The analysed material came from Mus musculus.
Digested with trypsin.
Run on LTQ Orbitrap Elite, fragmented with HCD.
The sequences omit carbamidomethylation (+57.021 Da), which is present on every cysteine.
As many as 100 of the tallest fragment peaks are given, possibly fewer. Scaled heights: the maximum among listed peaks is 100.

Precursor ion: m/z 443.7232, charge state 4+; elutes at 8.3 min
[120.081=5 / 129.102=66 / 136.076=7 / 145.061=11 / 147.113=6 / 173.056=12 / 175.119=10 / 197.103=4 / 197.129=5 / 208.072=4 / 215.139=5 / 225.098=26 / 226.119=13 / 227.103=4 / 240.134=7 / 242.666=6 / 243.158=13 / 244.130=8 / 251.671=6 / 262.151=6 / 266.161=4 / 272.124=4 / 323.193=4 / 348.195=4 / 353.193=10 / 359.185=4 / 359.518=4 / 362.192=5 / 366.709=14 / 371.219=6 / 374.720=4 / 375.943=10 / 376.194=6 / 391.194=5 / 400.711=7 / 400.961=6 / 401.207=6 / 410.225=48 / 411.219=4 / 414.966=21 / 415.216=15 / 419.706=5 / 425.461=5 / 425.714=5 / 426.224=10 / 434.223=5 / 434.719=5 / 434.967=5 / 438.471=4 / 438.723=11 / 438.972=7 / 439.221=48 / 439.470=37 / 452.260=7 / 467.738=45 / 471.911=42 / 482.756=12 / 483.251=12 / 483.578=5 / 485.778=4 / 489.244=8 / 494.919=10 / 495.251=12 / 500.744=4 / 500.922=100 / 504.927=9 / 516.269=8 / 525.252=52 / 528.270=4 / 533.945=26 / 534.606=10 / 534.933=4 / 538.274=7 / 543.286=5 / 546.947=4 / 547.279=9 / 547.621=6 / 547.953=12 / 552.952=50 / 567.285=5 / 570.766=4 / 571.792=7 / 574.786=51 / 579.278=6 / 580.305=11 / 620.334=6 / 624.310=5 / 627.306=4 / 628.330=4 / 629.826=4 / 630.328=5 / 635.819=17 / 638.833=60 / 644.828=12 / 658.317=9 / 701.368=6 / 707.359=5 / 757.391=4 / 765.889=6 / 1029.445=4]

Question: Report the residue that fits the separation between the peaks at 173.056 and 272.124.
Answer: A difference of 99.068 is observed; it matches valine (V), residue mass 99.068.

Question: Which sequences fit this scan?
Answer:
1. N(deam)GVSHKVDDSSGSIGRR - 98%

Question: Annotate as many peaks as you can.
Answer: 175.119 -> y(1), 323.193 -> y(6)(2+), 366.709 -> y(7)(2+), 410.225 -> y(8)(2+), 467.738 -> y(9)(2+), 525.252 -> y(10)(2+), 574.786 -> y(11)(2+), 638.833 -> y(12)(2+), 426.224 -> y(12)(3+), 707.359 -> y(13)(2+), 471.911 -> y(13)(3+), 500.922 -> y(14)(3+), 375.943 -> y(14)(4+), 533.945 -> y(15)(3+), 400.711 -> y(15)(4+), 552.952 -> y(16)(3+), 414.966 -> y(16)(4+), 173.056 -> b(2), 272.124 -> b(3), 624.310 -> b(6), 362.192 -> b(7)(2+), 419.706 -> b(8)(2+), 371.219 -> y(3)-17, 629.826 -> y(12)-18(2+), 145.061 -> a(2), 244.130 -> a(3), 439.221 -> parent-18(4+), 439.470 -> parent-17(4+), 197.103 -> internal SH-28, 225.098 -> internal SH, 266.161 -> internal HK, 353.193 -> internal SHK, 452.260 -> internal VSHK, 376.194 -> y(14)(4+) isotope, 400.961 -> y(15)(4+) isotope, 415.216 -> y(16)(4+) isotope, 630.328 -> y(12)-18(2+) isotope